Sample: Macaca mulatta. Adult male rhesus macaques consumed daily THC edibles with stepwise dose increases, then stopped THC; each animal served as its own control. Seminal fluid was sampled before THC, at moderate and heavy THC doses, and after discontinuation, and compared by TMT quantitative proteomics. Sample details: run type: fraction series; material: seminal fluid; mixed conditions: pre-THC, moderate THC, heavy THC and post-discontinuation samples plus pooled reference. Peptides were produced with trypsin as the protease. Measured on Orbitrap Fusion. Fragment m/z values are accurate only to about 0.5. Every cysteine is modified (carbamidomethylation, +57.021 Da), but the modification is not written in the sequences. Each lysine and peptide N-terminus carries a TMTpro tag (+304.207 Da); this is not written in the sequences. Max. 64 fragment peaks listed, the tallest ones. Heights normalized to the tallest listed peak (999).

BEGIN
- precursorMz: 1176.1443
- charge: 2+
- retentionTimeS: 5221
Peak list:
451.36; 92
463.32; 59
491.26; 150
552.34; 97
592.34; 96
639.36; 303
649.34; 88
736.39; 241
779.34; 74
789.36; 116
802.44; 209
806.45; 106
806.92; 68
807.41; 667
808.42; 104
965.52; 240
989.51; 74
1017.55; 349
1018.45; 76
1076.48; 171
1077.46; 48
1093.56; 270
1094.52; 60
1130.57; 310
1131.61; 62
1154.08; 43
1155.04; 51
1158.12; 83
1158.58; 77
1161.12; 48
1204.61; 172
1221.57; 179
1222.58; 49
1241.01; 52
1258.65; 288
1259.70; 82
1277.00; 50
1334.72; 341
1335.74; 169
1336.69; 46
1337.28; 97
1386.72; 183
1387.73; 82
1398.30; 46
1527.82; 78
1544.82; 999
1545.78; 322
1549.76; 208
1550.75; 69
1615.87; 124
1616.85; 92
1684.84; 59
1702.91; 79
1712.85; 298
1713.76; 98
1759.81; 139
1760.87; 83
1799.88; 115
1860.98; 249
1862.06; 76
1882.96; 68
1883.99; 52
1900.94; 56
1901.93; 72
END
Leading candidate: WTGSAPILQQYYSTK [0.99]
Molecular formula: C97[13C]14H169N21[15N]4O30
Backbone bonds with an ion: 13 of 14
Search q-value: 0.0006
Measured neutral mass: 2350.274 Da
Fragment annotation:
451.36: y1
463.32: a1
491.26: b1
552.34: y2
592.34: b2
639.36: y3
649.34: b3
736.39: b4
779.34: a5
789.36: b5-18
802.44: y4
807.41: b5
965.52: y5
989.51: a7
1017.55: b7
1018.45: b7 M+1
1076.48: y6-17
1077.46: y6-17 M+1
1093.56: y6
1094.52: y6 M+1
1130.57: b8
1131.61: b8 M+1
1204.61: y7-17
1221.57: y7
1222.58: y7 M+1
1258.65: b9
1259.70: b9 M+1
1334.72: y8
1335.74: y8 M+1
1386.72: b10
1387.73: b10 M+1
1527.82: y10-17
1544.82: y10
1545.78: y10 M+1
1549.76: b11
1550.75: b11 M+1
1615.87: y11
1616.85: y11 M+1
1702.91: y12
1712.85: b12
1713.76: b12 M+1
1759.81: y13
1760.87: y13 M+1
1799.88: b13
1860.98: y14
1862.06: y14 M+1
1882.96: b14-18
1900.94: b14
1901.93: b14 M+1